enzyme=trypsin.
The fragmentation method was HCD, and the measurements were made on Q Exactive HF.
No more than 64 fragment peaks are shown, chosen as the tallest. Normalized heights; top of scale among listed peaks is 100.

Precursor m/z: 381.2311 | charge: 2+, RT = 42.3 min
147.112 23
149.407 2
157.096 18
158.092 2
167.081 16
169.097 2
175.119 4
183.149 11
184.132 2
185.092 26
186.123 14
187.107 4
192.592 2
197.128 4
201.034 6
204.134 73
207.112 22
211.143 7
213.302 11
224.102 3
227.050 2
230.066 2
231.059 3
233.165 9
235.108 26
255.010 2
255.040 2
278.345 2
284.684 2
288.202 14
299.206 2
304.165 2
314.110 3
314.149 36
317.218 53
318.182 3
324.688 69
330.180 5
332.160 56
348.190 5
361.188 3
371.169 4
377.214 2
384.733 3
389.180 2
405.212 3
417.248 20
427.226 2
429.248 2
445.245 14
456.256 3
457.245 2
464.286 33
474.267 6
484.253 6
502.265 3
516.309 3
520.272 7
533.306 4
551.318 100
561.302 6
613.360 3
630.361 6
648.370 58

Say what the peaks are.
147.112  y1 +K
204.134  y2 +G
317.218  y3 +L
464.286  y4 +F
551.318  y5 +S
648.370  y6 +P
324.688  y6(2+)
211.143  b2 +LP
445.245  b4 +SF
186.123  y2-H2O
187.107  y2-NH3
299.206  y3-H2O
533.306  y5-H2O
630.361  y6-H2O
183.149  a2
417.248  a4
157.096  internal PS-CO
167.081  internal PS-H2O
185.092  internal PS
207.112  internal SF-CO
235.108  internal SF
314.149  internal PSF-H2O
318.182  internal FLG
330.180  internal SFL-H2O
332.160  internal PSF
348.190  internal SFL
405.212  internal SFLG
502.265  internal PSFLG

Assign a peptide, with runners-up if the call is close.
  LPSFLGK - 99%